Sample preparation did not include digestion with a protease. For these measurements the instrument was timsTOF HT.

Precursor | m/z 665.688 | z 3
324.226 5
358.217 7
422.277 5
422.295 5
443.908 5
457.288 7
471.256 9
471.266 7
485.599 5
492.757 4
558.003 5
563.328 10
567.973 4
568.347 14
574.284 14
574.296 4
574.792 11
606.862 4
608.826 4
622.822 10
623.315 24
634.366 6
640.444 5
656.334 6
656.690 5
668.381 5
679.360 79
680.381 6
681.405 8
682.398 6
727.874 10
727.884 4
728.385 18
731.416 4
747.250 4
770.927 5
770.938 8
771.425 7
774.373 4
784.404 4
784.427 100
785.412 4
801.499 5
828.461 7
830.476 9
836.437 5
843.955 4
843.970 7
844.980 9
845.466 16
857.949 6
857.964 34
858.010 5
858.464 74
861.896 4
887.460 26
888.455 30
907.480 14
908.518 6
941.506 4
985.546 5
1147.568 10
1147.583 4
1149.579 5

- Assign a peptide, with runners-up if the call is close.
  MTHRTFIPYPLPLFVY
Confidence: confident, 99%

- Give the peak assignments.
  b13++ 784.427; b11++ 679.360; b14++ 857.964; b7 887.460; b15++ 907.480; b9++ 574.284; int. PLPLF 568.347; b10++ 622.822; b9 1147.568; int. LPL 324.226; b6 774.373; b12++ 727.884; b8++ 492.757